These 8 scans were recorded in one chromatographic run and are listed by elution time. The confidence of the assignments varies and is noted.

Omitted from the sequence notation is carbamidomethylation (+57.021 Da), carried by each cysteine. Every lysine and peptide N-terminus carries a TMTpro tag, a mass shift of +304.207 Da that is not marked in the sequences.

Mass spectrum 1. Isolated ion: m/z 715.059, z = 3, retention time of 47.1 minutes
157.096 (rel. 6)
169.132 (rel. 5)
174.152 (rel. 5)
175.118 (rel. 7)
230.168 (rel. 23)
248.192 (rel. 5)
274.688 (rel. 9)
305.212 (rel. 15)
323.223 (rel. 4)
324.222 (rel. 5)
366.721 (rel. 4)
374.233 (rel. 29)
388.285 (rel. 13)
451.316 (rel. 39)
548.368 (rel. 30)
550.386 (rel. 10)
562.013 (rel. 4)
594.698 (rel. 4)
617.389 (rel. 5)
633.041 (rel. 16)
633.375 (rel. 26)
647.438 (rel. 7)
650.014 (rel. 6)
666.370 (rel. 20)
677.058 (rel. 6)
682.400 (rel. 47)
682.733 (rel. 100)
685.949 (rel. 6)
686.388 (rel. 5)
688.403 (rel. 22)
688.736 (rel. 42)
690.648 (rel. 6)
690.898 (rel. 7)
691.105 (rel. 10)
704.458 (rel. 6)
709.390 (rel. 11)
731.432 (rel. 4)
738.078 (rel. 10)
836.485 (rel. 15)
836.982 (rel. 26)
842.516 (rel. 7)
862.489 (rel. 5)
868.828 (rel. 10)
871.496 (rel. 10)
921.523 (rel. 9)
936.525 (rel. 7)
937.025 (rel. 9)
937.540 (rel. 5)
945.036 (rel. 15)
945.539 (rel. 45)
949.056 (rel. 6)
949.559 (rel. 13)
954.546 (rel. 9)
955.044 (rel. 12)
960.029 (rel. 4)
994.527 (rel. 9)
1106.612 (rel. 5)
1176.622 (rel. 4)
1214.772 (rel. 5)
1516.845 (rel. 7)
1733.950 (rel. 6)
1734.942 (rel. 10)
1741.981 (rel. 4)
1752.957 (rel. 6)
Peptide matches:
- SEGSHHITSTPGVPK selected as M+1	toss-up, 50%
- none of these	toss-up, 50%
Annotated peaks:
451.316 → y_1
548.368 → y_2
305.212 → tag ion
274.688 → y_2++
647.438 → y_3
704.458 → y_4
324.222 → y_3++

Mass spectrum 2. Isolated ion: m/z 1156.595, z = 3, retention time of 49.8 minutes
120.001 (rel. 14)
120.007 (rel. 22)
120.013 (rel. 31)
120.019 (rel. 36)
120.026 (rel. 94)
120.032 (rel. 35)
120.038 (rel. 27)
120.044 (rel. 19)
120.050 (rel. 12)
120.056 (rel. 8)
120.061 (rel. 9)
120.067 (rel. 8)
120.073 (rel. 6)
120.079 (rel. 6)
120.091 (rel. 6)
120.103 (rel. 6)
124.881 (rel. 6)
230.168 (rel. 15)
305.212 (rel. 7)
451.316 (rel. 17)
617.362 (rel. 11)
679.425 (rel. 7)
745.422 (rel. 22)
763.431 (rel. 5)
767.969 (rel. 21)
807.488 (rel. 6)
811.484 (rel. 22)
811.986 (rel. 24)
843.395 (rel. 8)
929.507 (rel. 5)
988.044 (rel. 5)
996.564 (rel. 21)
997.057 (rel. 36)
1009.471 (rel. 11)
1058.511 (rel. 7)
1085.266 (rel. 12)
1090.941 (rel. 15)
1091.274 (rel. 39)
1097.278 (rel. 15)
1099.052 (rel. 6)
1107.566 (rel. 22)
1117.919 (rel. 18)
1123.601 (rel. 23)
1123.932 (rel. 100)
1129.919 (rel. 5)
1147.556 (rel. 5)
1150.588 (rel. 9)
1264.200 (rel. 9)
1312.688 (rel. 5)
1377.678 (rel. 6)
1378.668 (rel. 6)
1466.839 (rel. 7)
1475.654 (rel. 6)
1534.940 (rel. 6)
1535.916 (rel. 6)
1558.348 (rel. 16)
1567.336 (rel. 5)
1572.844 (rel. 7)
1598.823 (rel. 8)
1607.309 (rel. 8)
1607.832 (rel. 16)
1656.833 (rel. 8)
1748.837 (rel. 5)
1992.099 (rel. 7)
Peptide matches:
- RS[Phospho]SQPS[Phospho]PTAVPASDSPPTKQEVK selected as M+1	long shot, 20%
- RS[Phospho]SQPSPT[Phospho]AVPASDSPPTKQEVK selected as M+1	long shot, 20%
- RSS[Phospho]QPS[Phospho]PTAVPASDSPPTKQEVK selected as M+1	long shot, 15%
- RSSQPS[Phospho]PT[Phospho]AVPASDSPPTKQEVK selected as M+1	long shot, 15%
- none of these	long shot, 30%
The site of the modification is ambiguous.
Annotated peaks for the leading candidate:
1123.932 → precursor-H3PO4+++ 13C
997.057 → y_13++ 13C
811.986 → y_9++ 13C
1123.601 → precursor-H3PO4+++
811.484 → y_9++
745.422 → b_4-H3PO4
767.969 → y_8++
996.564 → y_13++
451.316 → y_1
1009.471 → b_6-H3PO4
617.362 → b_3-H3PO4
1150.588 → precursor-NH3+++
843.395 → b_4
1992.099 → y_13
305.212 → tag ion
679.425 → y_3
1534.940 → y_8
1377.678 → b_10-H3PO4
1475.654 → b_10
807.488 → y_4
988.044 → y_13-NH3++
1312.688 → y_19++

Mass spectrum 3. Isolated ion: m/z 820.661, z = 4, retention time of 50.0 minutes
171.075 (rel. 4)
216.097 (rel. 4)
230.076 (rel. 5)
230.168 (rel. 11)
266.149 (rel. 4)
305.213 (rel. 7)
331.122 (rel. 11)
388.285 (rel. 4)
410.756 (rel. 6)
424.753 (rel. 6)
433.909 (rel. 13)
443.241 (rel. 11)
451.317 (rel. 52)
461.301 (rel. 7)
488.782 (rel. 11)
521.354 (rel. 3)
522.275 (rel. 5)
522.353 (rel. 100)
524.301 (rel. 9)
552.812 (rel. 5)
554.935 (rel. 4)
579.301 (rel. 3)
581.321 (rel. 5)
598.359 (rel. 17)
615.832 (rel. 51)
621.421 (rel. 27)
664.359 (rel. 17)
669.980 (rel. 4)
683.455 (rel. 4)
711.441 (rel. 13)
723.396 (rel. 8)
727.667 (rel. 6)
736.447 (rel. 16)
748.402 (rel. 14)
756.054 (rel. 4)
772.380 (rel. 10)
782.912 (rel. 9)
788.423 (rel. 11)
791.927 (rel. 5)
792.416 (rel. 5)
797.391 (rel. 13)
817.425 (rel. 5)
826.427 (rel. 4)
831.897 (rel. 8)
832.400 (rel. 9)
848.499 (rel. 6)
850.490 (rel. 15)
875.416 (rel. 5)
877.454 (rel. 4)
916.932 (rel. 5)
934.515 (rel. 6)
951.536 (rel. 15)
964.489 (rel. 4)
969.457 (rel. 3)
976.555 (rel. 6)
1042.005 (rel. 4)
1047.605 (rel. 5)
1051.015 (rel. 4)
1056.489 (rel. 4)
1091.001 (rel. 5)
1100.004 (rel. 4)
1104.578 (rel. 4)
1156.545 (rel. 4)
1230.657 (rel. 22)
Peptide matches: not identified

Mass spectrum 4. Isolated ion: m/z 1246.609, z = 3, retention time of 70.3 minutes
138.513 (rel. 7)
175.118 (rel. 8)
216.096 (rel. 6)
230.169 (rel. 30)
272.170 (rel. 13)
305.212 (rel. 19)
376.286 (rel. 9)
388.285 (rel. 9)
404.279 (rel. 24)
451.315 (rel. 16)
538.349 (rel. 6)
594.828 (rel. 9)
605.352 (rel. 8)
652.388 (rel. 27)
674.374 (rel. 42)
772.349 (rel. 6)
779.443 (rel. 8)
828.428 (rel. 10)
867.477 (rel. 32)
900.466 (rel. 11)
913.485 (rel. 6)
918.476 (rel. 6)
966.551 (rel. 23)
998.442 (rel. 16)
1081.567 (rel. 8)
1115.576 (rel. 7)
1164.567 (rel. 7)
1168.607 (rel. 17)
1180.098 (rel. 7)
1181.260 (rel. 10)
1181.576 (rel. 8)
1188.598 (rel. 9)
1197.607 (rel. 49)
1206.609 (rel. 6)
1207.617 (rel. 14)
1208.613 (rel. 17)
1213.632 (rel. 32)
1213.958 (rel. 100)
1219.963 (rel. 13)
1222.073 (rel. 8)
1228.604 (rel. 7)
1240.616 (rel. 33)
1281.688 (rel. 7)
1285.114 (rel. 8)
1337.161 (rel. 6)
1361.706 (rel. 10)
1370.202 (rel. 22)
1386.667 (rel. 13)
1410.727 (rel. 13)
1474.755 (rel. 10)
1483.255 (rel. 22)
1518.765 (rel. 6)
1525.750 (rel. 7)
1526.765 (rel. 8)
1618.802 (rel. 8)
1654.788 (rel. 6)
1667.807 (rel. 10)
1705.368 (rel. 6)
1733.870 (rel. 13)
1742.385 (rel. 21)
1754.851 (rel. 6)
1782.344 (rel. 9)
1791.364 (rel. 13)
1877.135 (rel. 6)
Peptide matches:
- VSNS[Phospho]PEPQKAVEQEDELSDVSQGGSK selected as M+1	near certain, 98%
Annotated peaks:
1213.958 → precursor-H3PO4+++ 13C
674.374 → b_4-H3PO4
1240.616 → precursor-NH3+++
1213.632 → precursor-H3PO4+++
867.477 → y_6
652.388 → y_4
404.279 → b_1
966.551 → y_7
1370.202 → y_20++
1483.255 → y_22++
305.212 → tag ion
1168.607 → y_9
998.442 → b_6
451.315 → y_1
1410.727 → y_11
900.466 → b_6-H3PO4
828.428 → b_9++
1361.706 → y_20-NH3++
1474.755 → y_22-NH3++
376.286 → a_1
605.352 → b_3
1526.765 → y_12 13C
1285.114 → b_17++
779.443 → b_9-H3PO4++
1081.567 → y_8
1525.750 → y_12
1281.688 → y_10
772.349 → b_4
1337.161 → b_19-H3PO4++
538.349 → y_2
1654.788 → y_13
913.485 → b_11++
216.096 → internal SQ

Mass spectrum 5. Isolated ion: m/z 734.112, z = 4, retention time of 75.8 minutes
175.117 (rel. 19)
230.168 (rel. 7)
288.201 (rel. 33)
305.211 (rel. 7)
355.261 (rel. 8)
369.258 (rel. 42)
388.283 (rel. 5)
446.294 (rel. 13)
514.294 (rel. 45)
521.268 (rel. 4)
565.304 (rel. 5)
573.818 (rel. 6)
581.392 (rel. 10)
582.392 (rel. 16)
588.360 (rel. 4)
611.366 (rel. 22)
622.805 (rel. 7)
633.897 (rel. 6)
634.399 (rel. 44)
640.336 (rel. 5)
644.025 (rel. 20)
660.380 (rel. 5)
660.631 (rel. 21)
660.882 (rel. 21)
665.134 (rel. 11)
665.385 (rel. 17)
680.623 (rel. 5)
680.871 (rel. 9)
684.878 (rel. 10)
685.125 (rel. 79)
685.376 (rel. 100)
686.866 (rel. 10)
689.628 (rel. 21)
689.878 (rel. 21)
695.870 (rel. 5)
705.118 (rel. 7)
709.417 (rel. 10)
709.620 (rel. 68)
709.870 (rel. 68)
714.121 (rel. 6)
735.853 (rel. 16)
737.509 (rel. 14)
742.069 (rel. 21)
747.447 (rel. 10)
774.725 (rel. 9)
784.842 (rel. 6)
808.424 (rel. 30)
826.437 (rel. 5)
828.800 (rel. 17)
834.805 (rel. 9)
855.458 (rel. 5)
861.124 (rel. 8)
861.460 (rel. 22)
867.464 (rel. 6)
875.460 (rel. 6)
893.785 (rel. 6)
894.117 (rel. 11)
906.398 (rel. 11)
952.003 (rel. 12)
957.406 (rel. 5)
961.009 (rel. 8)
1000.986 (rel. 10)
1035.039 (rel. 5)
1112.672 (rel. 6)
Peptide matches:
- KPGPPLS[Phospho]PEIRS[Phospho]PAGS[Phospho]PELR	very likely, 90%
Annotated peaks:
709.870 → precursor-H3PO4++++ 13C
709.620 → precursor-H3PO4++++
514.294 → y_4
634.399 → b_7-H3PO4++
369.258 → b_1++
288.201 → y_2
808.424 → y_8-H3PO4
175.117 → y_1
735.853 → y_13-H3PO4++
737.509 → b_1
446.294 → b_3++
906.398 → y_8
747.447 → b_9-H3PO4++
305.211 → tag ion
622.805 → y_11-H3PO4++
784.842 → y_13++
640.336 → y_6-H3PO4

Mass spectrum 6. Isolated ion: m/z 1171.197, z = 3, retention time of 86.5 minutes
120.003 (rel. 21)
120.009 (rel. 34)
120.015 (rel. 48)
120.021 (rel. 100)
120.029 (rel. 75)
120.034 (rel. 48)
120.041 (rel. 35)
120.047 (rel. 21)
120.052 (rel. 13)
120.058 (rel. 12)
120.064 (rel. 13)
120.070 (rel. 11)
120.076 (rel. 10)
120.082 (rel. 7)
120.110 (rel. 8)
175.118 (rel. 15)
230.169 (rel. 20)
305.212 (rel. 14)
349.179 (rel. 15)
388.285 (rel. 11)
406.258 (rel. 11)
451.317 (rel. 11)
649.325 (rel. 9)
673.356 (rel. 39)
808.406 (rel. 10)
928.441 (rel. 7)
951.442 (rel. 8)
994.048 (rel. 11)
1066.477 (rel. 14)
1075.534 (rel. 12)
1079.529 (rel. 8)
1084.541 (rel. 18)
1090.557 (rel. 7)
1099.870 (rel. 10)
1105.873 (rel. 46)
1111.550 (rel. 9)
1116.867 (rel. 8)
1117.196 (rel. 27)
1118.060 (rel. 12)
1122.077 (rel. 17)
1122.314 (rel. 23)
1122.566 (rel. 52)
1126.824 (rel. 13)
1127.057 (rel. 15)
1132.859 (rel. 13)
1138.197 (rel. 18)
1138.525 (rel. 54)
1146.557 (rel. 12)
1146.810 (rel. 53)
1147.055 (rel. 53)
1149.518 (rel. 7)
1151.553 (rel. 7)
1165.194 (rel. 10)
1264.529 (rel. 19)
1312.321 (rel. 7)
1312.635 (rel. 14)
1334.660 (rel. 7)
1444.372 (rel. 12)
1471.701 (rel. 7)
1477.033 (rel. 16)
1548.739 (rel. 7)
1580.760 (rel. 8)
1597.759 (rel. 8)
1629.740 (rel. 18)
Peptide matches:
- TCGVNDDES[Phospho]PSKIFM[Oxidation]VGES[Phospho]PQVSSR selected as M+1	likely, 75%
- none of these	long shot, 25%
Annotated peaks:
1138.525 → precursor-H3PO4+++ 13C
673.356 → y_6
1264.529 → b_9-H3PO4
1138.197 → precursor-H3PO4+++
349.179 → y_3
175.118 → y_1
1066.477 → b_7
305.212 → tag ion
406.258 → b_1
951.442 → b_6
928.441 → y_9-H3PO4
120.082 → imm F
1149.518 → y_17-H2O++

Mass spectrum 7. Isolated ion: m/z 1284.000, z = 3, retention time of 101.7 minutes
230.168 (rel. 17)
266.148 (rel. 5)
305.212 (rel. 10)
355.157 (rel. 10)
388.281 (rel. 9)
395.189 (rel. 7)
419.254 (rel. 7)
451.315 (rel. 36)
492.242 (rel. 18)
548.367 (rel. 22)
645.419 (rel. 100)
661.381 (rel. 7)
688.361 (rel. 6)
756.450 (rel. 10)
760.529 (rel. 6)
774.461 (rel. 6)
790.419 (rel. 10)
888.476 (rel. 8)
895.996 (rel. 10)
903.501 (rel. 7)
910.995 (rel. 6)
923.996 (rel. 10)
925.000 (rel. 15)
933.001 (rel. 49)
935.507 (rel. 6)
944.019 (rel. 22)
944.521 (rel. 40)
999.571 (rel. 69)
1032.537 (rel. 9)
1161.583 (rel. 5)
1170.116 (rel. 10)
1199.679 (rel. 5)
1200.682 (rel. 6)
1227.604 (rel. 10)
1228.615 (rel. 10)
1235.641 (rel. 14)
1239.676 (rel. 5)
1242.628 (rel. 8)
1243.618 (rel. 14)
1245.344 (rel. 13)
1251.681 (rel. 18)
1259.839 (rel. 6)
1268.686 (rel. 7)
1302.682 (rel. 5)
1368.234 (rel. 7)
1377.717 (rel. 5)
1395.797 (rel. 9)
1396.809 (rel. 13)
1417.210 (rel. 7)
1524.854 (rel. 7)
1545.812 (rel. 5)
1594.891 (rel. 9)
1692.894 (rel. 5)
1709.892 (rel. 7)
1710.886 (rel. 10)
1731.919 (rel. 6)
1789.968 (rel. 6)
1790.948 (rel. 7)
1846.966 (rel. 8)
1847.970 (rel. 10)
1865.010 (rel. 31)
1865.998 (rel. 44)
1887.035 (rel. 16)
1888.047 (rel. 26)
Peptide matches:
- NLEELEEKSTT[Phospho]PPPAEPVSLPQEPPK selected as M+1	toss-up, 45%
- NLEELEEKS[Phospho]TTPPPAEPVSLPQEPPK selected as M+1	toss-up, 40%
- NLEELEEKST[Phospho]TPPPAEPVSLPQEPPK selected as M+1	long shot, 15%
The site of the modification is ambiguous.
Annotated peaks for the leading candidate:
645.419 → y_3
999.571 → y_6
933.001 → b_11-H3PO4++
944.521 → y_15++ 13C
451.315 → y_1
1865.010 → b_11-H3PO4
1888.047 → y_15 13C
548.367 → y_2
944.019 → y_15++
492.242 → internal PPPAE
1887.035 → y_15
1396.809 → y_10 13C
355.157 → internal PQE
790.419 → b_4
305.212 → tag ion
1227.604 → b_16++
756.450 → y_4-H2O
1032.537 → b_6
1395.797 → y_10
661.381 → b_3
1524.854 → y_11
1417.210 → b_20-NH3++
395.189 → internal PPAE
903.501 → b_5
419.254 → b_1
935.507 → y_15-NH3++
774.461 → y_4
1200.682 → y_8 13C
1789.968 → y_14
1545.812 → y_23-H3PO4++
1161.583 → b_7
266.148 → internal PPA
1199.679 → y_8

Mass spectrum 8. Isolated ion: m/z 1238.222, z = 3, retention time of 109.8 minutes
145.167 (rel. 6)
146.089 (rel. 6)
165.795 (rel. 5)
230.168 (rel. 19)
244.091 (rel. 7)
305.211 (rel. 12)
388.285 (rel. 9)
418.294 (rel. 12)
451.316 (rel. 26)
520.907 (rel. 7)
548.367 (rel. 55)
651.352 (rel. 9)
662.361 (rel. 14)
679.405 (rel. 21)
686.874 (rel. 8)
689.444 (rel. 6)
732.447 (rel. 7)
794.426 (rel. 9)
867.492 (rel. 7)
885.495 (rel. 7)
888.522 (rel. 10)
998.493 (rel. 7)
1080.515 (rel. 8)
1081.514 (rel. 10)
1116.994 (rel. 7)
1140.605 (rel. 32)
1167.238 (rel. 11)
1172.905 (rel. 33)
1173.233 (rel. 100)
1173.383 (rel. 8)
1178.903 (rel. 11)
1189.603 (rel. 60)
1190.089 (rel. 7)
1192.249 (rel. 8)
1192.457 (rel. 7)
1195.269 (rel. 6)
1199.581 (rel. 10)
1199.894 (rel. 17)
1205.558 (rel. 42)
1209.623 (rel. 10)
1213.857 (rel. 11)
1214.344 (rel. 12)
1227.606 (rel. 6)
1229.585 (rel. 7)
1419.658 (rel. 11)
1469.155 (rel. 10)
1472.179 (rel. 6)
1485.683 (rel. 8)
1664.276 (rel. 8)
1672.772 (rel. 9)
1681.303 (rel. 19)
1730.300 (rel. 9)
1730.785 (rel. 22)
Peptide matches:
- LEDS[Phospho]EVRSVASNQS[Phospho]EMEFSSLQDMPK selected as M+1	long shot, 30%
- LEDS[Phospho]EVRSVAS[Phospho]NQSEMEFSSLQDMPK selected as M+1	long shot, 20%
- LEDSEVRS[Phospho]VASNQS[Phospho]EMEFSSLQDMPK selected as M+1	long shot, 10%
- LEDS[Phospho]EVRSVASNQSEMEFS[Phospho]SLQDMPK selected as M+1	long shot, 5%
- none of these	long shot, 35%
The site of the modification is ambiguous.
Annotated peaks for the leading candidate:
548.367 → y_2
451.316 → y_1
679.405 → y_3
662.361 → b_3
305.211 → tag ion
418.294 → b_1
1209.623 → y_8
651.352 → b_9-H3PO4++
794.426 → y_4

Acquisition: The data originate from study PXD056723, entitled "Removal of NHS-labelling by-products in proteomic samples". The study covers Homo sapiens and Bos taurus. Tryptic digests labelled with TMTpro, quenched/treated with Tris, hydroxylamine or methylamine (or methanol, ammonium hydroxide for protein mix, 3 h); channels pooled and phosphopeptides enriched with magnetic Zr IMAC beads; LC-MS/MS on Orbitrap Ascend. Sample conditions: strain: Expi293; material: cell line tryptic peptides; treatment: pooled quench conditions; extract: phosphopeptide enriched (Zr IMAC); pooled channels: Tris, hydroxylamine, methylamine quench. Proteins were cut into peptides with trypsin. Fragmentation: HCD; instrument: Orbitrap Ascend.